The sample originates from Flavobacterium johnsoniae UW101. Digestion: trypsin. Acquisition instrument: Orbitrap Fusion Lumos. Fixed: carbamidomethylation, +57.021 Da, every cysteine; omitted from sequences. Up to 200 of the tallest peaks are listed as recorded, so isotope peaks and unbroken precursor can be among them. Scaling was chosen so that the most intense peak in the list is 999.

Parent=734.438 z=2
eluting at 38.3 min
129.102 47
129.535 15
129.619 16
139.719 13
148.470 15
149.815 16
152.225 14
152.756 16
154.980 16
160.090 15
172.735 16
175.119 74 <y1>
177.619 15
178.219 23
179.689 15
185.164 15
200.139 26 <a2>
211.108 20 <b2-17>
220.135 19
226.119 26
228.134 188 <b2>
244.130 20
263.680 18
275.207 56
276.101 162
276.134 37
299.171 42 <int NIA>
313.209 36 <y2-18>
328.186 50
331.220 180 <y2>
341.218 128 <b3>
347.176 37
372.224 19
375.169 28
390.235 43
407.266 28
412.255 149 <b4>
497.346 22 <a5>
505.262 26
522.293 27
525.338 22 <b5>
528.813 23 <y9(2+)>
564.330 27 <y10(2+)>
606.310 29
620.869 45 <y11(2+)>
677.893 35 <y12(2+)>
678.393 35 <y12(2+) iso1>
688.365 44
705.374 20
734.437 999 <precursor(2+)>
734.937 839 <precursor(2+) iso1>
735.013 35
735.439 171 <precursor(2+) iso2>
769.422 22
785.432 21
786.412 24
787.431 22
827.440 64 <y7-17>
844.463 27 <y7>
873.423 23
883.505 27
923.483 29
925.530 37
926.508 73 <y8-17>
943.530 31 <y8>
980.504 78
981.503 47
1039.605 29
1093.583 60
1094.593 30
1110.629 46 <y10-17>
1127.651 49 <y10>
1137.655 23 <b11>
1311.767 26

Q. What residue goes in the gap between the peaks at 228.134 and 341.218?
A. That is a gap of 113.084, so it matches leucine or isoleucine (L/I) (residue mass 113.084).

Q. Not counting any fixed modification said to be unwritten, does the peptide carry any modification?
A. The answer is no.

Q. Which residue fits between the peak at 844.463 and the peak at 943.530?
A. Peak-to-peak difference 99.067; matches valine (V), residue mass 99.068.

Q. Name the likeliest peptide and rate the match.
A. INIAIVGVLEDRR (99%)

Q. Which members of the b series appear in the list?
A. b2, b3, b4, b5 and b11.

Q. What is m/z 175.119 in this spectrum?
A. The ion at m/z 175.119 is y1, corresponding to the last residue (R), charge 1+.

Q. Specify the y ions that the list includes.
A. y1, y2, y7, y8, y9, y10, y11 and y12.

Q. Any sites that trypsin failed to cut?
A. The sequence shows 1: after R12.